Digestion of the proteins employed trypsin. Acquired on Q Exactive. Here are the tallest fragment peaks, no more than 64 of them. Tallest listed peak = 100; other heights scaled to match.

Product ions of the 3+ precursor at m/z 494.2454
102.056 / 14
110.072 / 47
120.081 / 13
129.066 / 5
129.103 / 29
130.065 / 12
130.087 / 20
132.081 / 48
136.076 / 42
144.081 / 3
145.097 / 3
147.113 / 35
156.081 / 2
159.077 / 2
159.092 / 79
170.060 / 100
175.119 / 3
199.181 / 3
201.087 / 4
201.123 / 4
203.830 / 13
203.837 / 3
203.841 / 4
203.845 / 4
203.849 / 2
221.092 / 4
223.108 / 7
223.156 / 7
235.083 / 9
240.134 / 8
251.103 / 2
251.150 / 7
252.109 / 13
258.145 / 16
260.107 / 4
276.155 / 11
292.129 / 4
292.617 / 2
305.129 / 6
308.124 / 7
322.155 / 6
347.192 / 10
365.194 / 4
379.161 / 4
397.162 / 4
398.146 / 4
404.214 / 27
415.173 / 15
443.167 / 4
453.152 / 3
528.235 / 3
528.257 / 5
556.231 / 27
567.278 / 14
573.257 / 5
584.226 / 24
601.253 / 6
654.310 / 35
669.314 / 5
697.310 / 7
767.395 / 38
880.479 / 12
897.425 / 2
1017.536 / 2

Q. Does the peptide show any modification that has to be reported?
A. None.

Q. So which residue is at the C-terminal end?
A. K (lysine).

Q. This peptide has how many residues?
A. 12 residues.

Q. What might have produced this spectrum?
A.
- WYNHILSYGAEK: 0.99

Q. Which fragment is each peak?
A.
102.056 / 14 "E immonium"
110.072 / 47 "H immonium"
120.081 / 13 "?"
129.066 / 5 "GA internal"
129.103 / 29 "y1-H2O+"
130.065 / 12 "?"
130.087 / 20 "y1-NH3+"
132.081 / 48 "?"
136.076 / 42 "Y immonium"
144.081 / 3 "?"
145.097 / 3 "?"
147.113 / 35 "y1+"
156.081 / 2 "?"
159.077 / 2 "?"
159.092 / 79 "W immonium"
170.060 / 100 "?"
175.119 / 3 "?"
199.181 / 3 "?"
201.087 / 4 "AE internal"
201.123 / 4 "LS internal"
203.830 / 13 "?"
203.837 / 3 "?"
203.841 / 4 "?"
203.845 / 4 "?"
203.849 / 2 "?"
221.092 / 4 "YG internal"
223.108 / 7 "SY-CO internal"
223.156 / 7 "HI-CO internal"
235.083 / 9 "?"
240.134 / 8 "?"
251.103 / 2 "SY internal"
251.150 / 7 "HI internal"
252.109 / 13 "NH internal"
258.145 / 16 "y2-H2O+"
260.107 / 4 "?"
276.155 / 11 "y2+"
292.129 / 4 "YGA internal"
292.617 / 2 "b4-NH3++"
305.129 / 6 "?"
308.124 / 7 "SYG internal"
322.155 / 6 "a2+"
347.192 / 10 "y3+"
365.194 / 4 "NHI internal"
379.161 / 4 "SYGA internal"
397.162 / 4 "?"
398.146 / 4 "?"
404.214 / 27 "y4+"
415.173 / 15 "YNH internal"
443.167 / 4 "?"
453.152 / 3 "?"
528.235 / 3 "?"
528.257 / 5 "YNHI internal"
556.231 / 27 "?"
567.278 / 14 "y5+"
573.257 / 5 "a4+"
584.226 / 24 "b4-NH3+"
601.253 / 6 "b4+"
654.310 / 35 "y6+"
669.314 / 5 "?"
697.310 / 7 "b5-NH3+"
767.395 / 38 "y7+"
880.479 / 12 "y8+"
897.425 / 2 "b7-NH3+"
1017.536 / 2 "y9+"

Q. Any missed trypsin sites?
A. No site was missed.

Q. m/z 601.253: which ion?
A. m/z 601.253 is b4+: the first 4 residues (WYNH), charge 1+.

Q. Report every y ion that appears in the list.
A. y1, y2, y3, y4, y5, y6, y7, y8 and y9.

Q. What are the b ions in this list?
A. b4.